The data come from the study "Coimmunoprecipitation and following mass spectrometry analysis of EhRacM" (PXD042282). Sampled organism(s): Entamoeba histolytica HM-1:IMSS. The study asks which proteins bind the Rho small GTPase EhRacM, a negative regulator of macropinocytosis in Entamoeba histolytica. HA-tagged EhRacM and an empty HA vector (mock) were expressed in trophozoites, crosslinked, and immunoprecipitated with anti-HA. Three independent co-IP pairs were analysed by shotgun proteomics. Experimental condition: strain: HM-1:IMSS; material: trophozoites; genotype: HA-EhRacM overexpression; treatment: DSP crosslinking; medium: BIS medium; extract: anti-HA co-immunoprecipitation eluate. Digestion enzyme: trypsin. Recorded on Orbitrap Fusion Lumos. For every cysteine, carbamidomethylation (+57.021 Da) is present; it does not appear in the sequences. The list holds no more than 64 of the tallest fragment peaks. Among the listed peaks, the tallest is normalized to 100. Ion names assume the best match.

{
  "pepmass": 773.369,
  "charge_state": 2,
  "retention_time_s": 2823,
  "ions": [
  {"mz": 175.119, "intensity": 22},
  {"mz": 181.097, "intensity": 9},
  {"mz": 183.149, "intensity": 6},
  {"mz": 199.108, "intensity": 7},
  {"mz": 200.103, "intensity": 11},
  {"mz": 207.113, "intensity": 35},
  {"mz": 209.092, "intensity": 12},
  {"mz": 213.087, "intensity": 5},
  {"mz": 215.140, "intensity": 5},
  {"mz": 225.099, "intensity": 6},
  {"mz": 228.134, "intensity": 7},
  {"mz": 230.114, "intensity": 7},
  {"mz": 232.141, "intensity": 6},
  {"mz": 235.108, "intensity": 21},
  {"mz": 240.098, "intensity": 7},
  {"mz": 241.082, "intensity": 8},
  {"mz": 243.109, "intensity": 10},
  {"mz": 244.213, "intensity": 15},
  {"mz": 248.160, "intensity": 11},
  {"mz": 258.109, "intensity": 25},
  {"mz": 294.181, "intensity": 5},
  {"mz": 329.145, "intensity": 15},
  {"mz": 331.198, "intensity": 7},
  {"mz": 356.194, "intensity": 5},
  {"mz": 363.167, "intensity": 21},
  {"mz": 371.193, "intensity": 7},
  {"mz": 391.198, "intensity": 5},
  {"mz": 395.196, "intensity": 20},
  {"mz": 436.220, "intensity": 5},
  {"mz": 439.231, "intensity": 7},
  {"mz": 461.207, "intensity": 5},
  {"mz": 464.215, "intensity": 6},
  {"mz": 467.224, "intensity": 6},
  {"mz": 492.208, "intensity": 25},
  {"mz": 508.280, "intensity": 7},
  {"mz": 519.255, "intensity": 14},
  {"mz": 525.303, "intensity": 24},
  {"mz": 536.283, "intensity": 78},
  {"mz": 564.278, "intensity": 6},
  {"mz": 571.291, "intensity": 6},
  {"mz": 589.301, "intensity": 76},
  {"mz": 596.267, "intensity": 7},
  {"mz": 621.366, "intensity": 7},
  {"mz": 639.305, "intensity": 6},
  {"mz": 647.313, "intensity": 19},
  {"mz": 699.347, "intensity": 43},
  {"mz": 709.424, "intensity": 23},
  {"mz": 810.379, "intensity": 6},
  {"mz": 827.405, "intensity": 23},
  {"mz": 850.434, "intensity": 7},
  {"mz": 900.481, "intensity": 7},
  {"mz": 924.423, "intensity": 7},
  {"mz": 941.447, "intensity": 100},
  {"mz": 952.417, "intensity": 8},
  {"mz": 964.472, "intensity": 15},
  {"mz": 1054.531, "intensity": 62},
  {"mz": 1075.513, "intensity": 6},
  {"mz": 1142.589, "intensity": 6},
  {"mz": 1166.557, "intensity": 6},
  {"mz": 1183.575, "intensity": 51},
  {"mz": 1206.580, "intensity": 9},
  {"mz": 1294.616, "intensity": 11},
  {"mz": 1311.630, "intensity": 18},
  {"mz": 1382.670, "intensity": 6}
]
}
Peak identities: 175.119 y1, 439.231 y3, 536.283 y4, 699.347 y5, 827.405 y6, 941.447 y7, 1054.531 y8, 1183.575 y9, 1311.630 y10, 1382.670 y11, 235.108 b2, 363.167 b3, 492.208 b4, 519.255 y4-NH3, 810.379 y6-NH3, 924.423 y7-NH3, 1166.557 y9-NH3, 1294.616 y10-NH3, 647.313 y10-H2O 2+, 207.113 a2, 464.215 a4, 181.097 internal PT-H2O, 199.108 internal PT, 200.103 internal AQ, 228.134 internal IN, 230.114 internal QE-CO, 240.098 internal QE-H2O, 243.109 internal NQ, 258.109 internal QE, 329.145 internal AQE, 356.194 internal INQ, 371.193 internal QEI
Possible peptides: {"YAQEINQYPTYR": "very strong, 99%"}
Formula: C70H100N18O22; Bond coverage: 10 of 11; From protein: Bacterial pre-peptidase c-terminal domain containing protein (EHI_161650, C4MBF6); Organism: Entamoeba histolytica; Observed mass: 1544.723 Da; Order not fixed by the main ion series: T10-Y11